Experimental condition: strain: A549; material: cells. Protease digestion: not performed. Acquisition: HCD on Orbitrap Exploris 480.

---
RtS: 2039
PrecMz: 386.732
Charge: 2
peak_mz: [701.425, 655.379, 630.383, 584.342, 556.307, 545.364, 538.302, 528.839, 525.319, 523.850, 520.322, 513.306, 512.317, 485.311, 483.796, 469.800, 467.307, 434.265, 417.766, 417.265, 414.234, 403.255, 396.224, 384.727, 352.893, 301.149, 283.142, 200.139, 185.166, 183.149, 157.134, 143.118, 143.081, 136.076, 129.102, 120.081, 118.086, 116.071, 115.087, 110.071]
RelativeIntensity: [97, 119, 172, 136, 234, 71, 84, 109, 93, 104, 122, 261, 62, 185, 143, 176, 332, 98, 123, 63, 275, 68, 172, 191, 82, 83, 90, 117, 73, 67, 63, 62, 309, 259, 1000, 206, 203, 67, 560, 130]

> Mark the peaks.
118.086  y(1)+ +V
630.383  y(6)+
701.425  y(7)+ +A
143.081  b(2)+ +AA
556.307  b(6)+
655.379  b(7)+ +V
538.302  b(6)-H2O+
115.087  a(2)+
301.149  internal GDK
414.234  internal GDKL

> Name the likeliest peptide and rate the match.
AAGDKLVV
Confidence: 0.98

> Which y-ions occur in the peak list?
y1, y6 and y7.